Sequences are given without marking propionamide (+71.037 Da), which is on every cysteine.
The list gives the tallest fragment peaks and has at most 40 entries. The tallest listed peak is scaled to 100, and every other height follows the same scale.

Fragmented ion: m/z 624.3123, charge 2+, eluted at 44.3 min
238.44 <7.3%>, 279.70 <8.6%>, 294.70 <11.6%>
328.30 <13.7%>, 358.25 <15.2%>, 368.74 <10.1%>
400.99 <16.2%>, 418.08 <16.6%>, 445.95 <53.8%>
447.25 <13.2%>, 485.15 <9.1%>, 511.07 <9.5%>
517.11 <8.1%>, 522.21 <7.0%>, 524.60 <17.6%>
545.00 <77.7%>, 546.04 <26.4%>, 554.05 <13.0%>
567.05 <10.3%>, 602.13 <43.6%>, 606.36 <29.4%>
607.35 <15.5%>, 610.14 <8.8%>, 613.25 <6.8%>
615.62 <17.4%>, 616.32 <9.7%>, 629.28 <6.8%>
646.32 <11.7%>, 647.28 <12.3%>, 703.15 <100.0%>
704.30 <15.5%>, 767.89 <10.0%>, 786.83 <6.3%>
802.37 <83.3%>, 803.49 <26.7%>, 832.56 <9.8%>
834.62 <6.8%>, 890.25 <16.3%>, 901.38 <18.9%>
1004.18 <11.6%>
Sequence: GFAAVVGCNNPK, very high
Modified residues: only the fixed ones
Calculated monoisotopic mass: 1246.6128 Da
Mass error: -2.2 ppm
Bonds covered: 7 of 11
Observed mass: 1246.610 Da
Peaks accounted for:
358.25 → y3
418.08 → a5
445.95 → b5
522.21 → y10^2
545.00 → b6
546.04 → b6 13C
602.13 → b7
629.28 → y5-NH3
646.32 → y5
703.15 → y6
704.30 → y6 13C
802.37 → y7
803.49 → y7 13C
890.25 → b9
901.38 → y8
1004.18 → b10

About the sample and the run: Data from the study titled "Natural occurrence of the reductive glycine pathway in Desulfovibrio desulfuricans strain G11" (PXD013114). Sample: Desulfovibrio falkowii. Proteins were cut into peptides with trypsin. How were the spectra acquired? On LTQ Orbitrap, using CID. MS2 resolution: low (0.5 m/z tolerance).